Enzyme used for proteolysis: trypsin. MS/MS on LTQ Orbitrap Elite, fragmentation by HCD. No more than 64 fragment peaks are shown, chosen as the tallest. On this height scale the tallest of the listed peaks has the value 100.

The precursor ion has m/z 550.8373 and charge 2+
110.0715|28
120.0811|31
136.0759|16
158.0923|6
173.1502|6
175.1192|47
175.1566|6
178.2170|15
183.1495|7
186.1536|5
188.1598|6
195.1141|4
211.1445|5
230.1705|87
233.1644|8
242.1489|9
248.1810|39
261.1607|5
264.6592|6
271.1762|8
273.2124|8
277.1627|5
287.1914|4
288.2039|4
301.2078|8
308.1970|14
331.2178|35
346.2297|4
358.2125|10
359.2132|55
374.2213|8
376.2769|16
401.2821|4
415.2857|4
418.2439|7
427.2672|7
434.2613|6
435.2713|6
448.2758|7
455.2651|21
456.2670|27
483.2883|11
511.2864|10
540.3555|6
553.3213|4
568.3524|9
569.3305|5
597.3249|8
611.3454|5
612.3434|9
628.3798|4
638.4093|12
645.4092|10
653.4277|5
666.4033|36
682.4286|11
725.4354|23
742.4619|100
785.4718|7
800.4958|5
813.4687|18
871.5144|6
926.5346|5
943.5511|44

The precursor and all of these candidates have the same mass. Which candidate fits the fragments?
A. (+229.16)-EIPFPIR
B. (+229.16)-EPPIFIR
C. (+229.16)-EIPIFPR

Answer: B, (+229.16)-EPPIFIR. Matched b and y ions stand at 5 for A, 10 for B and 4 for C.

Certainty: firm
Peak identities: 120.08 imm(F), 158.09 y1-NH3, 175.12 y1, 183.15 internal-PI-CO, 195.11 internal-PP, 211.14 internal-PI, 230.17 cleaved tag, 233.16 internal-IF-CO, 261.16 internal-IF, 271.18 y2-NH3, 288.20 y2, 308.20 internal-PPI, 331.22 a1, 358.21 internal-PIF, 359.21 b1, 418.24 y3-NH3, 435.27 y3, 455.27 internal-PPIF, 456.27 b2, 553.32 b3, 568.35 internal-PPIFI, 628.38 y5-NH3, 638.41 a4, 645.41 y5, 666.40 b4, 725.44 y6-NH3, 742.46 y6, 785.47 a5, 813.47 b5